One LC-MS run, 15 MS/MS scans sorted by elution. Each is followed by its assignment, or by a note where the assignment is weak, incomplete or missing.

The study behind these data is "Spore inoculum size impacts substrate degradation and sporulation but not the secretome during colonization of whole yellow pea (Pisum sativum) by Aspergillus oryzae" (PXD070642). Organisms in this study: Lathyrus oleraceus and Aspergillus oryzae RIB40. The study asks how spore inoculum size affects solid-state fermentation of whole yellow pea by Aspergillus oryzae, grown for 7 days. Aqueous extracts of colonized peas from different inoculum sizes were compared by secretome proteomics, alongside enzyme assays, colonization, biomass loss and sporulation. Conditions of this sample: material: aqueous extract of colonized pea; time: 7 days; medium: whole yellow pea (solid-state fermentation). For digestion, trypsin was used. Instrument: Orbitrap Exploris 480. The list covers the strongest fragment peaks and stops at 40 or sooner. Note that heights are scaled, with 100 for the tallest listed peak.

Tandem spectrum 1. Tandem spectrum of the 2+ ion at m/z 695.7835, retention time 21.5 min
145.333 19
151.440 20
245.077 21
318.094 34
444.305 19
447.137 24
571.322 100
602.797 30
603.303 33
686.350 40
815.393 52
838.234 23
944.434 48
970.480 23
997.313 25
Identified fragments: 571.322 (y5), 686.350 (y6 +D), 815.393 (y7 +E), 944.434 (y8 +E), 318.094 (b3 +SDD), 447.137 (b4 +E), 245.077 (int(DE))
Candidate: SDDEEEDPEVAR (probable)

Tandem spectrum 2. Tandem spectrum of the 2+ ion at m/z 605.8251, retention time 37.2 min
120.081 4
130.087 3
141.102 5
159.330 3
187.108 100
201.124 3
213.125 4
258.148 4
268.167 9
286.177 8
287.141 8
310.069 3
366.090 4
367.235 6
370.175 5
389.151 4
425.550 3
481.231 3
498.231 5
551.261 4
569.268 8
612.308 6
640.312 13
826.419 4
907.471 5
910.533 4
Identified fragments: 187.108 (y2 +PA), 258.148 (y3 +A), 826.419 (y11), 286.177 (b3 +LAT), 907.471 (y12-H2O), 268.167 (b3-H2O), 367.235 (b4-H2O), 201.124 (int(TV))
Candidate: LATVPSGGAGAAAPA (likely)

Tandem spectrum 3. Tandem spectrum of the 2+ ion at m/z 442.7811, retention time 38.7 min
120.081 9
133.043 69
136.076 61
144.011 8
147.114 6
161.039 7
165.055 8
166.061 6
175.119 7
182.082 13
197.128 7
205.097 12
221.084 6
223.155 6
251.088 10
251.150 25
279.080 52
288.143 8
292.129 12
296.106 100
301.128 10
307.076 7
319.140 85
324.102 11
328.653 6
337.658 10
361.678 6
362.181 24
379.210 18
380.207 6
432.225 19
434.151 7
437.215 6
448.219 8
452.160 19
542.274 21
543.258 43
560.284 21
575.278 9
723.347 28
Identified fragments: no ion series assigned
Candidate: unknown

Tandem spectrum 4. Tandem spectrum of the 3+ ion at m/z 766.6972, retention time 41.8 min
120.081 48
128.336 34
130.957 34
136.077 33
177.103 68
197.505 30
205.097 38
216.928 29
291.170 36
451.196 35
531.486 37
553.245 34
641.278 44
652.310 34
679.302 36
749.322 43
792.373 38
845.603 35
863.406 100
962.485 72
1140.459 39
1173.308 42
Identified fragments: 291.170 (y3 +GSK), 451.196 (y4 +C[+57.0215]), 792.373 (y7 +NLN), 863.406 (y8 +A), 962.485 (y9 +V), 205.097 (b2 +GF), 749.322 (b8-H2O), 177.103 (a2), 120.081 (imm. F)
Candidate: GFTGTTSDKEDPVVANLNC[+57.0215]GSK selected as M+1 (probable)

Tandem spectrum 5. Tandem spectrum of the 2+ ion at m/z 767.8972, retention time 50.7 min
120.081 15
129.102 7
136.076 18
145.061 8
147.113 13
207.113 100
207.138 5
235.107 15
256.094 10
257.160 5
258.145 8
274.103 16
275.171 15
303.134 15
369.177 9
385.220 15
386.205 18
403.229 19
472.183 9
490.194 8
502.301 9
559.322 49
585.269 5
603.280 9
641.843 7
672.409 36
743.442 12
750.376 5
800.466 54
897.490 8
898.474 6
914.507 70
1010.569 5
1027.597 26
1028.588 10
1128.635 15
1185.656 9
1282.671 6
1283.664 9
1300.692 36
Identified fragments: 147.113 (y1 +K), 275.171 (y2 +Q), 403.229 (y3 +Q), 502.301 (y4 +V), 559.322 (y5 +G), 672.409 (y6 +L), 743.442 (y7 +A), 800.466 (y8 +G), 914.507 (y9 +N), 1027.597 (y10 +L), 1128.635 (y11 +T), 1185.656 (y12 +G), 1300.692 (y13 +D), 235.107 (b2 +SF), 129.102 (y1-H2O), 257.160 (y2-H2O), 258.145 (y2-NH3), 385.220 (y3-H2O), 386.205 (y3-NH3), 897.490 (y9-NH3), 1010.569 (y10-NH3), 1282.671 (y13-H2O), 1283.664 (y13-NH3), 641.843 (y13-H2O++), 490.194 (b5-H2O), 603.280 (b6-H2O), 207.113 (a2), 256.094 (int(DGT-H2O)), 274.103 (int(DGT)), 120.081 (imm. F)
Candidate: SFDGTLNGALGVQQK (confident)

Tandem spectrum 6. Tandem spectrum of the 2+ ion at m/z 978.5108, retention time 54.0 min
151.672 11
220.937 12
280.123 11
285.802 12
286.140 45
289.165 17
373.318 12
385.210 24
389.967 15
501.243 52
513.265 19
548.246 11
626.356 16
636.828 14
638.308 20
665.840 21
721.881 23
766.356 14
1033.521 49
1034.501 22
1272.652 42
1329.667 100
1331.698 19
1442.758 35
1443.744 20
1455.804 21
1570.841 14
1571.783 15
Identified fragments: 289.165 (y3 +GGR), 501.243 (y5 +PD), 638.308 (y6 +H), 766.356 (y8 +GA), 1033.521 (y11 +GPL), 1272.652 (y14 +PAA), 636.828 (y14++), 1329.667 (y15 +G), 1442.758 (y16 +L), 721.881 (y16++), 286.140 (b3 +GID), 385.210 (b4 +V), 513.265 (b5 +Q), 626.356 (b6 +L)
Candidate: GIDVQLGPAAGPLGAHPDGGR selected as M+1 (confident)

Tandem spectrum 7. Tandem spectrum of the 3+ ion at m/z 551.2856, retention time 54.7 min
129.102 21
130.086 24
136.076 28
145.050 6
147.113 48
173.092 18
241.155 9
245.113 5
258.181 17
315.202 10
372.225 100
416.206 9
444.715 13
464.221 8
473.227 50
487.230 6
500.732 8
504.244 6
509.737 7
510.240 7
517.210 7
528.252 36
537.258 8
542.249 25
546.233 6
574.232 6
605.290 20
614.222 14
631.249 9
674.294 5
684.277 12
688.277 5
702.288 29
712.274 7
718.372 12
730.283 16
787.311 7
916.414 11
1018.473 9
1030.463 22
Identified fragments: 147.113 (y1 +K), 504.244 (y4 +DQN), 605.290 (y5 +T), 718.372 (y6 +I), 129.102 (y1-H2O), 130.086 (y1-NH3), 136.076 (imm. Y)
Candidate: LGNEALATYITDQNK selected as M+1 (probable)

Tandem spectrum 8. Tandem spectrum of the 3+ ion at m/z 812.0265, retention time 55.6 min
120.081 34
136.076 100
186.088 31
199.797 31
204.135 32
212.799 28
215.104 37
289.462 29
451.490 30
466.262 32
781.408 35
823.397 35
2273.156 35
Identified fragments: 204.135 (y2 +GK), 466.262 (y4 +YV), 781.408 (y7 +DTV), 186.088 (b2 +AN), 120.081 (imm. F), 136.076 (imm. Y)
Candidate: ANGGFYHC[+57.0215]GFYSYQDTVYVGK selected as M+1 (possible)

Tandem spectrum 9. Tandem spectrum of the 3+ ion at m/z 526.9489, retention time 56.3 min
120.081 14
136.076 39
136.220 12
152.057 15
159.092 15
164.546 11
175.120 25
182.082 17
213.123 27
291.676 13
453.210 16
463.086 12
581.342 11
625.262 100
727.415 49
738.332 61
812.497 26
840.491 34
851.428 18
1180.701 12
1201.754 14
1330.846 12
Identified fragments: 175.120 (y1 +R), 453.210 (y3 +YD), 625.262 (y5 +GD), 738.332 (y6 +L), 851.428 (y7 +L), 727.415 (b6), 840.491 (b7 +L), 120.081 (b2-NH3++), 581.342 (b5-H2O), 812.497 (a7), 136.076 (imm. Y)
Candidate: VREITQLLGDYDR selected as M+1 (probable)

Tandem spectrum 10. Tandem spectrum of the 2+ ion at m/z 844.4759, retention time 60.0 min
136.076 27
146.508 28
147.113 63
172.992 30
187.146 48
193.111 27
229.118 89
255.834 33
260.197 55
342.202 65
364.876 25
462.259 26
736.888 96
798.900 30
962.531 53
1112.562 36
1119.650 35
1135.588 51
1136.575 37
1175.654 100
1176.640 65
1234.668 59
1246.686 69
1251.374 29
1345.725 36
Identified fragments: 147.113 (y1 +K), 260.197 (y2 +L), 962.531 (y8), 1175.654 (y11 +GGV), 1246.686 (y12 +A), 229.118 (b2 +EV), 342.202 (b3 +I), 136.076 (imm. Y)
Candidate: EVIVAGGVYNSPQLLK selected as M+1 (probable)

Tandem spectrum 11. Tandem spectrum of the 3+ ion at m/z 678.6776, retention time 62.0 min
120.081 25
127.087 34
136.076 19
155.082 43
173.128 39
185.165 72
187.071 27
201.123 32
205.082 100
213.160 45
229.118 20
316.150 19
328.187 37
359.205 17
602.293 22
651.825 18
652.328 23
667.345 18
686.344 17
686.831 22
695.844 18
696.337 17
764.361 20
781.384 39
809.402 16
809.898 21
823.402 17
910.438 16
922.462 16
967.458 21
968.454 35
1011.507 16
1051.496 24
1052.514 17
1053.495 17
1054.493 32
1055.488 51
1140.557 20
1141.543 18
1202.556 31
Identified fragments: 205.082 (y2 +DA), 1011.507 (y10), 1140.557 (y11 +E), 213.160 (b2 +VL), 328.187 (b3 +D), 667.345 (b7), 781.384 (b8 +N), 187.071 (y2-H2O), 764.361 (b8-NH3), 185.165 (a2), 316.150 (int(SLD))
Candidate: VLDPAGNNIEVVDHGVSLDA (probable)

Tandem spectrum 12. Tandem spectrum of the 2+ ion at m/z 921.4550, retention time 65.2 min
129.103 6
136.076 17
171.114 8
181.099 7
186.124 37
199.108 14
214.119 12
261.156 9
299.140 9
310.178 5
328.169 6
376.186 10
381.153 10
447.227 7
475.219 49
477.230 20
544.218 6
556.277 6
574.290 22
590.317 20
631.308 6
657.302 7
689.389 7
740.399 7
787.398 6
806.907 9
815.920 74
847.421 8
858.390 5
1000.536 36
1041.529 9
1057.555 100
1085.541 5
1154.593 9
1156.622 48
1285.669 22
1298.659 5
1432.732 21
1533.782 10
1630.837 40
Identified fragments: 310.178 (y2 +YK), 740.399 (y6), 1085.541 (y9 +MVD), 381.153 (b3 +DQH), 544.218 (b4 +Y), 657.302 (b5 +I), 129.103 (y1-H2O), 136.076 (imm. Y)
Candidate: DQHYIVMVDPAVYYK selected as M+1 (possible)

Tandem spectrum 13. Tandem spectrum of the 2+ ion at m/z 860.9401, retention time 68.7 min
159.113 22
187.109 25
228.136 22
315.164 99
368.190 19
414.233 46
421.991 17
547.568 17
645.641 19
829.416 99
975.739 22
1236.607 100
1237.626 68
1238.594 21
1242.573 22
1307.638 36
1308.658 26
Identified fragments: 829.416 (y8), 1236.607 (y11 +PFY), 1307.638 (y12 +A), 187.109 (b2 +SV), 315.164 (b3 +Q), 414.233 (b4 +V), 159.113 (a2), 228.136 (int(VQ))
Candidate: SVQVAPFYPGTHFTAV (probable)

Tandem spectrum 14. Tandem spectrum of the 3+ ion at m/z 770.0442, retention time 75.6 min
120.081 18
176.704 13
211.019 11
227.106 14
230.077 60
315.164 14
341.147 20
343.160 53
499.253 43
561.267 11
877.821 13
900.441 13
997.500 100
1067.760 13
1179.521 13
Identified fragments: 900.441 (y7), 997.500 (y8 +P), 499.253 (y8++), 230.077 (b2 +DN), 343.160 (b3 +I), 1179.521 (b11-NH3), 315.164 (a3), 341.147 (int(PEN)), 120.081 (imm. F)
Candidate: DNILPENLDDGLPSQFVYEK selected as M+2 (possible)

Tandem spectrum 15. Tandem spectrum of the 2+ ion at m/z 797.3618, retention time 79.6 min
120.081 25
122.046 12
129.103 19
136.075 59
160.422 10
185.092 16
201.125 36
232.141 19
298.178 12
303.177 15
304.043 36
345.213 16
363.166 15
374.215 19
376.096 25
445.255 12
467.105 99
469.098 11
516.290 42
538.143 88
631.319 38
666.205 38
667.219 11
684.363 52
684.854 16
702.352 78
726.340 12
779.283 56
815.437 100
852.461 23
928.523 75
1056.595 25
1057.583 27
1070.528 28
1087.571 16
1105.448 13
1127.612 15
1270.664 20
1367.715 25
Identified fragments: 232.141 (y2 +GR), 303.177 (y3 +A), 374.215 (y4 +A), 445.255 (y5 +A), 516.290 (y6 +A), 631.319 (y7 +D), 702.352 (y8 +A), 815.437 (y9 +L), 928.523 (y10 +L), 1056.595 (y11 +Q), 1127.612 (y12 +A), 304.043 (b2 +C[+39.9949]C[+57.0215]), 467.105 (b3 +Y), 538.143 (b4 +A), 666.205 (b5 +Q), 779.283 (b6 +L), 363.166 (int(YAQ)), 136.075 (imm. Y)
Candidate: C[+39.9949]C[+57.0215]YAQLLADAAAAGR (probable)